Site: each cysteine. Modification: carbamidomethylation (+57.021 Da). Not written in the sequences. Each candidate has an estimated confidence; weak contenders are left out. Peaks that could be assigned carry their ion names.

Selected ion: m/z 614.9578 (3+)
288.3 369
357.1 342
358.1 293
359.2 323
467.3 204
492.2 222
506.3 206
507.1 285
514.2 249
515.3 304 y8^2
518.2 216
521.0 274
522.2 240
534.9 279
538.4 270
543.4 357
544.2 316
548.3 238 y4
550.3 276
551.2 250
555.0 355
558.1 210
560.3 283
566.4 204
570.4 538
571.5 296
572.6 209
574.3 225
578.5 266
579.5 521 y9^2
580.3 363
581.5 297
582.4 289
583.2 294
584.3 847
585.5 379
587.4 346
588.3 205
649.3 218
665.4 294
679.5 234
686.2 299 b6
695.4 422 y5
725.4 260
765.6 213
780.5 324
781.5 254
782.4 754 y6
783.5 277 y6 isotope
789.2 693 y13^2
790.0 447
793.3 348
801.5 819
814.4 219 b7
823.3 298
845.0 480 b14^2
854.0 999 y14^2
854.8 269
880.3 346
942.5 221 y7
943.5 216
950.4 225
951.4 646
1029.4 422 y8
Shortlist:
  K(+8)EEGSFQSCSFCK(+8)PK(+8) (very high)
Mods: a heavy SILAC label on K1, a heavy SILAC label on K13 and a heavy SILAC label on K15
Elemental formula: C59[13C]18H119N15[15N]6O26S2
Mass error: +0.7 ppm
Intensity explained: 27%
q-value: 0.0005
Source protein: Gremlin-1 (GREM1, O60565)
Measured neutral mass: 1841.852 Da
Stretches of unproven order: E3-F6, C12-P14

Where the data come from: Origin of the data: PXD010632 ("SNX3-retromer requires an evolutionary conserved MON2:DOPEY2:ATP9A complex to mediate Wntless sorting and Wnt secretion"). Source species: Homo sapiens. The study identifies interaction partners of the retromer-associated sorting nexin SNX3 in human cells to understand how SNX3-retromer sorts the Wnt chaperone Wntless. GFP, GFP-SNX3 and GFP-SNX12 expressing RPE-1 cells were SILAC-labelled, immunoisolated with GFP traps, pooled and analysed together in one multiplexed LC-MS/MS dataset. Protein digestion was performed with trypsin. Instrument used: LTQ Orbitrap Velos. Fragmentation used: CID. Fragment masses are of low resolution, good to about 0.5 m/z.